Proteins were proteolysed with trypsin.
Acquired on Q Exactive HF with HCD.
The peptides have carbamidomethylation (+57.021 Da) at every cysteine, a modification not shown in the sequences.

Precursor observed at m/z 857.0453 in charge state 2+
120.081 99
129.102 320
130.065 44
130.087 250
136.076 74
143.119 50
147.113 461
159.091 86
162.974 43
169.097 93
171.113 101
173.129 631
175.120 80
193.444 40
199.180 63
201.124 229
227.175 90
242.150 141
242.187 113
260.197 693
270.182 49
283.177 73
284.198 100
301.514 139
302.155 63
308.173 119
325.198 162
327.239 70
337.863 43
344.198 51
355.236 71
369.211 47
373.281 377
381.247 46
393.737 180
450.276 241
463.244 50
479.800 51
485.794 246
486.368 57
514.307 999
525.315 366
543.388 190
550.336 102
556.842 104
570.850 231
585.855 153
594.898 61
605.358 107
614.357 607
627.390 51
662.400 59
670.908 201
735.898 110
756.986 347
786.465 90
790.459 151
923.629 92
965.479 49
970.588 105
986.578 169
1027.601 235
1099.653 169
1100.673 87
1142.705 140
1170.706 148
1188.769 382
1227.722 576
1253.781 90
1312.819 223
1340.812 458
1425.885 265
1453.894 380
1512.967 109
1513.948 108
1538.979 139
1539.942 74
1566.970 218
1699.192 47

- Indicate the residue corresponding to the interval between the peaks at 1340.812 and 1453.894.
  The gap comes to 113.082. The residue that fits is leucine or isoleucine (L/I), residue mass 113.084.

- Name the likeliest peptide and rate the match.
  * SLPARPPAPVLAGLLLK (99%)

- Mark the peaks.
  147.113 y1
260.197 y2
373.281 y3
486.368 y4
543.388 y5
923.629 y9
1188.769 y12
1512.967 y15
756.986 y15 2+
201.124 b2
369.211 b4
525.315 b5
790.459 b8
986.578 b10
1099.653 b11
550.336 b11 2+
1170.706 b12
585.855 b12 2+
1227.722 b13
1340.812 b14
670.908 b14 2+
1453.894 b15
1566.970 b16
129.102 y1-H2O
130.087 y1-NH3
242.187 y2-H2O
605.358 b13-H2O 2+
662.400 b14-NH3 2+
173.129 a2
270.182 a3
1142.705 a12
1312.819 a14
1538.979 a16
143.119 int(GL-CO)
169.097 int(PA)
171.113 int(GL)
199.180 int(LL-CO)
227.175 int(LL)
242.150 int(LAG)
284.198 int(VLA)
325.198 int(PAR)
355.236 int(LAGL)
381.247 int(APVL)

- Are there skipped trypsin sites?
  There are none.

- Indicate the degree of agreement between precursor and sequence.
  The calculated m/z equals 857.0429; accordingly, the error equals +2.8 ppm.

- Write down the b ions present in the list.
  b2, b4, b5, b8, b10, b11, b12, b13, b14, b15 and b16.